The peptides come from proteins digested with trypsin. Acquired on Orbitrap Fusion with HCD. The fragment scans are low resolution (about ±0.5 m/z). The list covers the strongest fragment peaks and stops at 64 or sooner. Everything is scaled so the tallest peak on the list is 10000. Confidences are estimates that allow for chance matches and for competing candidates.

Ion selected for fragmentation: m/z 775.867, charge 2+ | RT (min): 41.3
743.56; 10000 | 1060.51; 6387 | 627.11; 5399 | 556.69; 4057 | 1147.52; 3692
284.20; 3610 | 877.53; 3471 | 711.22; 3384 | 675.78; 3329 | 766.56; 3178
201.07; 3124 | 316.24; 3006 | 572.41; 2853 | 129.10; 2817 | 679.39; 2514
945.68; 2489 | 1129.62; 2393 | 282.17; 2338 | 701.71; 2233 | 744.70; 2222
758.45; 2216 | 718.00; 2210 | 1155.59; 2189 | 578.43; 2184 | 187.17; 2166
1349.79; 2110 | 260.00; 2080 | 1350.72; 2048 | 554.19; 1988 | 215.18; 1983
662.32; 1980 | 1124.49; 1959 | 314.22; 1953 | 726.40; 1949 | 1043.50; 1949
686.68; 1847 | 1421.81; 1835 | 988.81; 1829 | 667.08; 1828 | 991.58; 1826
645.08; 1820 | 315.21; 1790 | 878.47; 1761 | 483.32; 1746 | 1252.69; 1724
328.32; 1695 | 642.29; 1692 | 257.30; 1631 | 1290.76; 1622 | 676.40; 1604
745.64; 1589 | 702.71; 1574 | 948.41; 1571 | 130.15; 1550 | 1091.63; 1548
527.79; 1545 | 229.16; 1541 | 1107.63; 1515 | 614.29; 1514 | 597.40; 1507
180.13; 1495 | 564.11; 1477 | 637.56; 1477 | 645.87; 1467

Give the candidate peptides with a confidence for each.
EVKSQNGEFM(+15.99)THK
Assignment confidence: near certain, 99%
Other candidates: none

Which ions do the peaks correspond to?
y1-18	129.10
a2	201.07
b2	229.16
y2	284.20
b5-18 or y9^2	554.19
b5	572.41
y5	679.39
y12^2	711.22
b7-17	726.40
b7	743.56
b7 M+1	744.70
parent-18^2	766.56
y9	1107.63
y12	1421.81

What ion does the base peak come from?
m/z 743.56 represents b7, namely the first 7 residues (EVKSQNG), charge 1+.

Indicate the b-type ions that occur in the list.
b2, b5 and b7.